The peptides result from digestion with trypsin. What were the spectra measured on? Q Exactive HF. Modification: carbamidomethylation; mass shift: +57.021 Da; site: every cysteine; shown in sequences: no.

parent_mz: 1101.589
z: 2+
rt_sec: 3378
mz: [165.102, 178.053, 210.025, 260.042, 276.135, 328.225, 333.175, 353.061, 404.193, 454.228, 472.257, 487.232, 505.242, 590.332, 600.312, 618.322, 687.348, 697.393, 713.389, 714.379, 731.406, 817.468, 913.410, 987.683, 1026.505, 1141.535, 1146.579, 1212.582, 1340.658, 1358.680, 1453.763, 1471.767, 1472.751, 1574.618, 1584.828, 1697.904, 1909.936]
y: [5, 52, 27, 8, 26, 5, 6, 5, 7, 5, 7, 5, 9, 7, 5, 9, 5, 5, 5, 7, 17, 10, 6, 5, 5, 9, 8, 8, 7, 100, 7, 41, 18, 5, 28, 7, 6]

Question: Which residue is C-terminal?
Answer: K = lysine.

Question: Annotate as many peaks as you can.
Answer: 333.18 y3 +DAK | 817.47 y7 | 1146.58 y10 +DVD | 1358.68 y12 +PD | 1471.77 y13 +L | 1584.83 y14 +I | 1697.90 y15 +L | 276.14 b2 +FQ | 404.19 b3 +Q | 505.24 b4 +T | 618.32 b5 +L | 731.41 b6 +I | 1340.66 y12-H2O | 1453.76 y13-H2O | 487.23 b4-H2O | 600.31 b5-H2O | 713.39 b6-H2O | 714.38 b6-NH3 | 590.33 a5 | 328.23 internal-TLI

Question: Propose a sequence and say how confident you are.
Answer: FQQTLILPDDVDKDKIDAK
Probability: 99%

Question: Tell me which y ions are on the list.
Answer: y3, y7, y10, y12, y13, y14 and y15.